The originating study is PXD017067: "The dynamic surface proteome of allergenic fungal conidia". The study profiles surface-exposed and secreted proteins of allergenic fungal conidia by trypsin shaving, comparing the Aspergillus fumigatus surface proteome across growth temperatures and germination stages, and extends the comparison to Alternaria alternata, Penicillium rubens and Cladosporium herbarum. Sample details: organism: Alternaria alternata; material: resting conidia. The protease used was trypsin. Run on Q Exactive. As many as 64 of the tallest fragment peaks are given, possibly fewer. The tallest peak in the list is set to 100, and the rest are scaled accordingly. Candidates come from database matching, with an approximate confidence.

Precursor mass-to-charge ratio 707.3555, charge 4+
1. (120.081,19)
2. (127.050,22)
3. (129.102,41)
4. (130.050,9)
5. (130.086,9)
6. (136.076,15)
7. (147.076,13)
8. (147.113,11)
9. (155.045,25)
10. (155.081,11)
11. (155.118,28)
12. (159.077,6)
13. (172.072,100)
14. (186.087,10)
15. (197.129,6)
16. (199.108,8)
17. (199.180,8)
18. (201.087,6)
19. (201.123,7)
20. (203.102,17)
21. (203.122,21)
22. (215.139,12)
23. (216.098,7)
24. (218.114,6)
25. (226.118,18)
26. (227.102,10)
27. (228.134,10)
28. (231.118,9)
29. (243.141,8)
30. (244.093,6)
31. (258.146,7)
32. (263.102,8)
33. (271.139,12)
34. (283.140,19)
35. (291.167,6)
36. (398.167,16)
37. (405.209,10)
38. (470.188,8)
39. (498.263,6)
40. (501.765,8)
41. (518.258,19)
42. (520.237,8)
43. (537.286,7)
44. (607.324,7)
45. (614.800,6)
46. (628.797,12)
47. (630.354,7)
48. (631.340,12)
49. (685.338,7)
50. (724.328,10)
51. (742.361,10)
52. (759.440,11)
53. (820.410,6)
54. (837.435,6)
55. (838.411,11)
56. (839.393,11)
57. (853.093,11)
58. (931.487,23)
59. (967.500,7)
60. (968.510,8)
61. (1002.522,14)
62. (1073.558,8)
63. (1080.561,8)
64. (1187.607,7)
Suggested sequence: GNVPGQDSLTDRASGALNAAGDKINQEK [90%]
PTMs: none | Chemical formula: C115H192N38O45 | Theoretical neutral mass: 2825.3904 Da | Bonds covered: 10 of 27 | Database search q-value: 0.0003 | Neutral mass: 2825.393 Da | Stretches of unproven order: G1-N2, P4-L17, G21-D22, N25-E27
Marked peaks: y(1)-H2O at 129.102 | y(1)-NH3 at 130.086 | y(1) at 147.113 | b(2)-NH3 at 155.045 | b(2) at 172.072 | ASG internal at 216.098 | AGD internal at 244.093 | y(2)-H2O at 258.146 | b(3) at 271.139 | PGQ internal at 283.140 | PGQD internal at 398.167 | y(9)^2 at 501.765 | y(4) at 518.258 | y(10)^2 at 537.286 | y(5) at 631.340 | y(6) at 759.440 | b(17)^2 at 820.410 | y(8) at 931.487 | y(9) at 1002.522 | y(10) at 1073.558 | y(11) at 1187.607
Probable second peptide in the scan: VMIDLHGAPESQNGFDNSGK/3 at m/z 706.00, with b(2) at 231.118 | y(3) at 291.167 | y(4) at 405.209 | y(5) at 520.237 | y(7) at 724.328 | b(8) at 837.435